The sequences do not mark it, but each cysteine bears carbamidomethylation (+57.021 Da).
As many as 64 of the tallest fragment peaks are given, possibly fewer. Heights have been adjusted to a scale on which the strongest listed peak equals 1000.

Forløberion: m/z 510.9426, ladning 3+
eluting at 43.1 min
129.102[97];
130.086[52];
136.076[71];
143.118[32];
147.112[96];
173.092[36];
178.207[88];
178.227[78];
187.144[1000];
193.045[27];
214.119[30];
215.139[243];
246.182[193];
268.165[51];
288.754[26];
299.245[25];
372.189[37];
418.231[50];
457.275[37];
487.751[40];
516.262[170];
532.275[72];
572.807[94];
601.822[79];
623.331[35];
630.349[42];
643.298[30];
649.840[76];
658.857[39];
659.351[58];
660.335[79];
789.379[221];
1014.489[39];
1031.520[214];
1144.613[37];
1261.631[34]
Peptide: TLATIK[GG]EQNGDVK, probability 99%
Modified residues: a diglycine remnant of ubiquitin on K6; Explained intensity: 82%; Cleavages seen: 10 of 12; Source protein: 26S proteasome non-ATPase regulatory subunit 12 (PSMD12, O00232); Taxon: Homo sapiens; Neutral mass: 1529.806 Da
Peaks accounted for:
129.102[97] = y1-H2O;
130.086[52] = y1-NH3;
136.076[71] = unknown;
143.118[32] = unknown;
147.112[96] = y1;
173.092[36] = int. AT;
178.207[88] = unknown;
178.227[78] = unknown;
187.144[1000] = a2;
193.045[27] = unknown;
214.119[30] = unknown;
215.139[243] = b2;
246.182[193] = y2;
268.165[51] = b3-H2O;
288.754[26] = unknown;
299.245[25] = unknown;
372.189[37] = int. K[GG]E;
418.231[50] = y4;
457.275[37] = unknown;
487.751[40] = unknown;
516.262[170] = y8²⁺;
532.275[72] = y5;
572.807[94] = y9²⁺;
601.822[79] = unknown;
623.331[35] = y10²⁺;
630.349[42] = unknown;
643.298[30] = y6-NH3;
649.840[76] = y11-H2O²⁺;
658.857[39] = y11²⁺;
659.351[58] = unknown;
660.335[79] = y6;
789.379[221] = y7;
1014.489[39] = y8-NH3;
1031.520[214] = y8;
1144.613[37] = y9;
1261.631[34] = unknown

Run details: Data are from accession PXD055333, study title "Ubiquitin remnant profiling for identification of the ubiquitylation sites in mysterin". Sample: Homo sapiens. Recorded for this sample: strain: HEK293T; material: cells; genotype: mysterin RING finger mutant (H4014N) overexpression; extract: K-ε-GG ubiquitin remnant peptide enrichment. Digestion protease: trypsin. Run on Orbitrap Fusion Lumos, fragmented with HCD.